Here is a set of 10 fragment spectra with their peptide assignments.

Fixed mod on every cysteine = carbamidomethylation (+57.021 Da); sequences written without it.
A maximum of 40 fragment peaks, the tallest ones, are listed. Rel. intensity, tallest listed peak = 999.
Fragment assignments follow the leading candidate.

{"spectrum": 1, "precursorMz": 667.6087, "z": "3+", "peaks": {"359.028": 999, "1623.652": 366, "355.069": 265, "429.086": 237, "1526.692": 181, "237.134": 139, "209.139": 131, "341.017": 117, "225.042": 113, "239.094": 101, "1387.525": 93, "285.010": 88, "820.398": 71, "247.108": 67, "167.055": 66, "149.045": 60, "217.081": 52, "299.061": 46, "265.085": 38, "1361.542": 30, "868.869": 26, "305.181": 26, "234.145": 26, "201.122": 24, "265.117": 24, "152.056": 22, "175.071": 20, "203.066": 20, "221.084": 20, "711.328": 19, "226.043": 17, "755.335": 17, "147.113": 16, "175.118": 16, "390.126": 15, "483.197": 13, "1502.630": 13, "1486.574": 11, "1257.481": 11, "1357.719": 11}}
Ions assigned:
265.085,y2 +MD
237.134,b2 +HV
483.197,b4 +MD
1361.542,b11
1623.652,b13 +FD
868.869,b14++ +L
209.139,a2
Match: HVMDYNNTRDDFDLMD
Chance of being right: 90%
Also possible: n/a

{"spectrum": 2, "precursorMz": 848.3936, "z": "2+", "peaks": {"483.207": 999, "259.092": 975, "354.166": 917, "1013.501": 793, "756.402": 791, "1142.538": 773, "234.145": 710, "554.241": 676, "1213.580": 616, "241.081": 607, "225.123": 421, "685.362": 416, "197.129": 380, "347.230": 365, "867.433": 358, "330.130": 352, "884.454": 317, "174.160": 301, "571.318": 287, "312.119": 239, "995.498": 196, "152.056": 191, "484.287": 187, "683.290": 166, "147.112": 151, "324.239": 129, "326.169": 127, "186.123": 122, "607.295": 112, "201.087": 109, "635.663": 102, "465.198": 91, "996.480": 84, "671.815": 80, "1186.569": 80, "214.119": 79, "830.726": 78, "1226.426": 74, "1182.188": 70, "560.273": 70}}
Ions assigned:
147.112,y1 +K
234.145,y2 +S
347.230,y3 +L
484.287,y4 +H
571.318,y5 +S
685.362,y6 +N
756.402,y7 +A
884.454,y8 +Q
1013.501,y9 +E
1142.538,y10 +E
1213.580,y11 +A
607.295,y11++
671.815,y12++ +E
225.123,b2 +[Gln->pyro-Glu]-QL
354.166,b3 +E
483.207,b4 +E
554.241,b5 +A
683.290,b6 +E
867.433,y8-NH3
995.498,y9-H2O
996.480,y9-NH3
465.198,b4-H2O
197.129,a2
326.169,a3
201.087,EA internal
241.081,EE-H2O internal
259.092,EE internal
312.119,EEA-H2O internal
330.130,EEA internal
Match: [Gln->pyro-Glu]-QLEEAEEQANSHLSK
Chance of being right: 99%
Also possible: n/a

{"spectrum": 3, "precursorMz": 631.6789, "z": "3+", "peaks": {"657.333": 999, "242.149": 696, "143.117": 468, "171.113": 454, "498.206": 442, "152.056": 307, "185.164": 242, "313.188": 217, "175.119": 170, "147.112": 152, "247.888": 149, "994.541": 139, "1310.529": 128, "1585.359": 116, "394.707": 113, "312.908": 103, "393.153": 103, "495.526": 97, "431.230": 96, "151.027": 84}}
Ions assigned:
147.112,y1 +K
657.333,y5
171.113,b2 +AV
242.149,b3 +A
313.188,b4 +A
994.541,y8-NH3
143.117,a2
Match: AVAAVANGDLQIIPEFHK
Chance of being right: 90%
Also possible: n/a

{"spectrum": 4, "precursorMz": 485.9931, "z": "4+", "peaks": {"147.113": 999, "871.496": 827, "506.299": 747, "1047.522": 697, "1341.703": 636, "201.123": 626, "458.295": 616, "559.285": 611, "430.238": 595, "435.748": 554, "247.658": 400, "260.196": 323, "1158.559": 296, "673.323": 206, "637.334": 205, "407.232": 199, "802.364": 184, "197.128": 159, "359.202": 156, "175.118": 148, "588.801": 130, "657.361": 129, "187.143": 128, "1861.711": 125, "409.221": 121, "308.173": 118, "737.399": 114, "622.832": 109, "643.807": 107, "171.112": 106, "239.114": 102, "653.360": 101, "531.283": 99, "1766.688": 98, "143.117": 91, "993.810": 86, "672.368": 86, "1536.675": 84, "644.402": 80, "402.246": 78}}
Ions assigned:
147.113,y1 +K
260.196,y2 +L
1047.522,y8
171.112,b2 +AV
308.173,b3 +H
409.221,b4 +T
637.334,b6 +LD
1158.559,y9-NH3
643.807,y10-H2O++
143.117,a2
Match: AVHTLDEQCRELDNLK
Chance of being right: 90%
Also possible: n/a

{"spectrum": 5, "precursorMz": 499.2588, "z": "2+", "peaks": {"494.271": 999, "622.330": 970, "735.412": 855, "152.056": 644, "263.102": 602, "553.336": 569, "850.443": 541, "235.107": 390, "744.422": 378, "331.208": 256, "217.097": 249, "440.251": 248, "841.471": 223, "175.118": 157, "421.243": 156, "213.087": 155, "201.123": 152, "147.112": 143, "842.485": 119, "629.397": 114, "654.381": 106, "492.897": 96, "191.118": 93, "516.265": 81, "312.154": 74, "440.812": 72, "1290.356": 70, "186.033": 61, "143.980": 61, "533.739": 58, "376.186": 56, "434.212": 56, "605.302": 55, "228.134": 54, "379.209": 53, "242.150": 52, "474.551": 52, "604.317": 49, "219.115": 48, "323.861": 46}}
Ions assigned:
175.118,y1 +R
331.208,y3 +GV
494.271,y4 +Y
622.330,y5 +Q
735.412,y6 +I
850.443,y7 +D
263.102,b2 +FD
376.186,b3 +I
605.302,y5-NH3
235.107,a2
242.150,IQ internal
Match: FDIQYGVR
Chance of being right: 99%
Also possible: n/a

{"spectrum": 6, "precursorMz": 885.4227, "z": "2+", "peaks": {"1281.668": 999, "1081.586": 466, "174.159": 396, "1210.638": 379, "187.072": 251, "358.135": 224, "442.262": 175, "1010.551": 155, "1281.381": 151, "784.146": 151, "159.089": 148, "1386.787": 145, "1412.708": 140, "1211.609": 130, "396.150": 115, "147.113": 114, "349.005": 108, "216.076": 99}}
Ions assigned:
147.113,y1 +K
1010.551,y9
1081.586,y10 +A
1210.638,y11 +E
1281.668,y12 +A
1412.708,y13 +M
187.072,b2 +DA
358.135,b4 +GN
Match: DAGNMAEAIQSYSTALK
Chance of being right: 90%
Also possible: n/a

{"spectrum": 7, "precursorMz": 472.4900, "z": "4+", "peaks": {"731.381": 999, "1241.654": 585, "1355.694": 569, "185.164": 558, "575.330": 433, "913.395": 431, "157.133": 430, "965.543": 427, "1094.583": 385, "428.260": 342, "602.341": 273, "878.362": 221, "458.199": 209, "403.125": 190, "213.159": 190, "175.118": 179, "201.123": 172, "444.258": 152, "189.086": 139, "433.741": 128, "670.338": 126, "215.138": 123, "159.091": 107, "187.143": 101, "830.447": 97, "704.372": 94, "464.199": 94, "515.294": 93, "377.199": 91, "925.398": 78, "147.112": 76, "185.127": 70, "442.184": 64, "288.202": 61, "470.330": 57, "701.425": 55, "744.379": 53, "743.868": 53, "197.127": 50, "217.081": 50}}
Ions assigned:
175.118,y1 +R
377.199,y6++
433.741,y7++ +I
965.543,y8 +V
1094.583,y9 +E
1241.654,y10 +F
1355.694,y11 +N
743.868,y12++ +M
185.127,b2 +AL
157.133,a2
Match: ALDTMNFEVIHGRPMR
Chance of being right: 99%
Also possible: n/a

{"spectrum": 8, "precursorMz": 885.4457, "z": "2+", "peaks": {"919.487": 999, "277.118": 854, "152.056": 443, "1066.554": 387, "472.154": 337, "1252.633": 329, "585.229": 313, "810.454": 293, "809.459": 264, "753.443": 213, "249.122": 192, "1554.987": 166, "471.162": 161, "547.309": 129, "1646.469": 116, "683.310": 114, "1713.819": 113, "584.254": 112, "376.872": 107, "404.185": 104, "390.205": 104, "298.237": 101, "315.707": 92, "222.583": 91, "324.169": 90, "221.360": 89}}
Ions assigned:
547.309,y5
919.487,y8 +PFQ
1066.554,y9 +F
1252.633,y10 +W
277.118,b2 +FE
390.205,b3 +L
249.122,a2
Match: FELQWFPFQTGEIK
Chance of being right: 90%
Also possible: n/a

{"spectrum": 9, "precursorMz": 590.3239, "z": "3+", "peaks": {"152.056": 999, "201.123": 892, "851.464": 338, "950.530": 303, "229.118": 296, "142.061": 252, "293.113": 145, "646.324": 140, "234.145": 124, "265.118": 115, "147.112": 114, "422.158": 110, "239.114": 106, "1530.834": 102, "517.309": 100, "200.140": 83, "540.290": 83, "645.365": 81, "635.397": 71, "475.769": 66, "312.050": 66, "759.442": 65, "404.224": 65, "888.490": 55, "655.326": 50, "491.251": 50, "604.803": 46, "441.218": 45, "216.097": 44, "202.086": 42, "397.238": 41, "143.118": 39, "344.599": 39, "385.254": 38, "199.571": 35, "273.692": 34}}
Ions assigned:
147.112,y1 +K
234.145,y2 +S
1530.834,y14
239.114,b2 +TH
441.218,b8++
540.290,b10++ +VV
604.803,b11++ +E
655.326,b12++ +T
646.324,b12-H2O++
Match: THNLRDGSVVETIISK
Chance of being right: 90%
Also possible: n/a

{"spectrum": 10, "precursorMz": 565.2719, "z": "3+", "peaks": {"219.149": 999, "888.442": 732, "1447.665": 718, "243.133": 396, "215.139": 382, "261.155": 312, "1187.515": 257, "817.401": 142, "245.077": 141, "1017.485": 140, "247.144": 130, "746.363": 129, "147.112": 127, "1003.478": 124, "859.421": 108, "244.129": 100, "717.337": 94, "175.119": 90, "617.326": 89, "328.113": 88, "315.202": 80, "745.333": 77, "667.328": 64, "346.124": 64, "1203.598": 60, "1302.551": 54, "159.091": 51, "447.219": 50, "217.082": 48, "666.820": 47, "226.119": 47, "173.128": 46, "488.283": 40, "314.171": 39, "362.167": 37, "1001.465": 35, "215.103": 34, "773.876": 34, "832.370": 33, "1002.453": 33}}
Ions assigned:
147.112,y1 +K
261.155,y2 +N
447.219,y4 +AD
1003.478,y9
1203.598,y11 +TV
666.820,y12++ +E
1447.665,y13 +D
773.876,y14++ +V
247.144,b2 +FV
362.167,b3 +D
717.337,b13++
244.129,y2-NH3
219.149,a2
215.103,VD internal
217.082,DE-CO internal
245.077,DE internal
328.113,DET-H2O internal
346.124,DET internal
667.328,y12++ isotope
Match: FVDETVAVRDDADNK
Chance of being right: 99%
Also possible: n/a

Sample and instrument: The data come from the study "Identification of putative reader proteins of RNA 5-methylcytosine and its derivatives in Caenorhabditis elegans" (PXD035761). Source species: Caenorhabditis elegans. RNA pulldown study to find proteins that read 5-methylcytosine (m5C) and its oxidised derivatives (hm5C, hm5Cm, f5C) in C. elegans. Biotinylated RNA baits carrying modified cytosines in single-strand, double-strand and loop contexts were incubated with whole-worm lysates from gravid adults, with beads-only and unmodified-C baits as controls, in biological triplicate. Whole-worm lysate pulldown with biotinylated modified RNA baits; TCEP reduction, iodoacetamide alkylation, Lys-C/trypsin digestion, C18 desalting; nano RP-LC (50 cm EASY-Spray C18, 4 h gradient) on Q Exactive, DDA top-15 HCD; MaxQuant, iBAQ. Protease used: trypsin. The experiment used Q Exactive as its mass spectrometer. Fragment peaks have been charge-reduced to 1+ wherever their charge could be determined.